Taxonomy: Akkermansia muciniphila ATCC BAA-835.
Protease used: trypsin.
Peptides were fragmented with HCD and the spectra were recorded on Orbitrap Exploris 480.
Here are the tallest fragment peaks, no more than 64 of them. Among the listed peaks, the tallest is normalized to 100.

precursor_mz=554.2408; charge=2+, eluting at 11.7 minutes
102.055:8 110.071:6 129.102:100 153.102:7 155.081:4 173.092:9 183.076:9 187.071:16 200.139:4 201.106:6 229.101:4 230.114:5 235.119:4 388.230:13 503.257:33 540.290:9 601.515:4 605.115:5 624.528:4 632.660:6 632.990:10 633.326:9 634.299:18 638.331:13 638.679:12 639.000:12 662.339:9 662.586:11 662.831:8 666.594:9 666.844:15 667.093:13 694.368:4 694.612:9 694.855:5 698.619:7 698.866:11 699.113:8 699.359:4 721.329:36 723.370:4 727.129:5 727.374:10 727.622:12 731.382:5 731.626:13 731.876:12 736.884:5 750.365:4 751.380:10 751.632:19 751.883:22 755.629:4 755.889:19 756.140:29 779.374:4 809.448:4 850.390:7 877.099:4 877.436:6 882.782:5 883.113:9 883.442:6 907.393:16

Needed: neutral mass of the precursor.
1106.467 Da, the result of (m/z minus 1.00728) times 2.

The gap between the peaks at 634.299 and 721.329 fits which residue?
Taking the difference yields 87.030, in agreement with serine (S), residue mass 87.032.

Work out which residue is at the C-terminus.
The residue is valine (V).

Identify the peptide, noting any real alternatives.
1. EAGESMN[+0.9840]GRGV 0.99

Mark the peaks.
102.055,a1
173.092,a2
183.076,b2-H2O
230.114,a3
388.230,y4
503.257,y5
634.299,y6
721.329,y7
907.393,y9

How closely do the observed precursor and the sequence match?
That is an error of +0.7 ppm, since the calculated m/z is 554.2404.

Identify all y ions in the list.
y4, y5, y6, y7 and y9.

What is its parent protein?
MotA/TolQ/ExbB proton channel (Amuc_0287, B2UMS3), residues 206 to 216.